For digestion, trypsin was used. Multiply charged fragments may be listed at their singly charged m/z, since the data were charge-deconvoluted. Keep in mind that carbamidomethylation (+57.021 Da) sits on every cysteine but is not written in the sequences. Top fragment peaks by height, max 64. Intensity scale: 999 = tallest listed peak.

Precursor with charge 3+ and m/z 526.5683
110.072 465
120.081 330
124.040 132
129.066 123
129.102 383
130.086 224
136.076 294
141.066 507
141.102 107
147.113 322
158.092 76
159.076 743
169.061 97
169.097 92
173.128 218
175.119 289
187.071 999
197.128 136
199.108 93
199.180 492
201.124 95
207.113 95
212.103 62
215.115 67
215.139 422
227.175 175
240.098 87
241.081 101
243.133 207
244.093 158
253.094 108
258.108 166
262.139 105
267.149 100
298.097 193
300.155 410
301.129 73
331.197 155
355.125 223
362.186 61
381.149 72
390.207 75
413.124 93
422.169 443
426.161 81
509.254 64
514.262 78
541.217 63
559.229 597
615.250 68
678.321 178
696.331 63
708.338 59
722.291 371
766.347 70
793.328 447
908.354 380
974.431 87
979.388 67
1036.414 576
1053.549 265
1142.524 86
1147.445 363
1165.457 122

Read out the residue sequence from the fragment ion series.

The neutral mass calculated from the precursor m/z 526.5683 and charge 3+ is 1576.683 Da.

y series read C-terminus first; origin at water plus a proton (19.018):
y1 147.113: +128.095 = K
y2 262.139: +115.026 = D
y3 422.169: +160.030 = C(+57.02)
y4 559.229: +137.060 = H
y5 722.291: +163.062 = Y
y6 793.328: +71.037 = A
y7 908.354: +115.026 = D
y8 979.388: +71.034 = A
y9 1036.414: +57.026 = G
y10 1165.457: +129.043 = E
From the final y ion to the full peptide (MH+): 412.23 = a gap, left open

b series, N-terminal end first, starting from the mass of a proton (1.007):
b(n) 187.071: +186.064 = possibly W, or A + D, or E + G (order not shown)
b(n) 300.155: +113.084 = L/I

The complement of y 1165.457 lies 113.09 from b 300.155: L/I

Together the steps give [186.064 Da]LLEGADAYHCDK, with each open stretch written as its mass. Read L as L or I.

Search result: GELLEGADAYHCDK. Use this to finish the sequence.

The gap of 186.064 is GE, calculated 186.064.
The peptide's calculated mass is 1576.683 Da.

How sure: confident, 99%
Ions assigned: imm H at 110.072 | GA internal at 129.066 | y1-H2O at 129.102 | y1-NH3 at 130.086 | imm Y at 136.076 | y1 at 147.113 | a2 at 159.076 | b2-H2O at 169.061 | b2 at 187.071 | LL-CO internal at 199.180 | EL-CO internal at 215.139 | LL internal at 227.175 | EGA-H2O internal at 240.098 | EL internal at 243.133 | GAD internal at 244.093 | EGA internal at 258.108 | y2 at 262.139 | HC internal at 298.097 | b3 at 300.155 | YH internal at 301.129 | HCD internal at 413.124 | y3 at 422.169 | y4-H2O at 541.217 | y4 at 559.229 | y5 at 722.291 | y6 at 793.328 | y7 at 908.354 | y8 at 979.388 | y9 at 1036.414 | y10-H2O at 1147.445 | y10 at 1165.457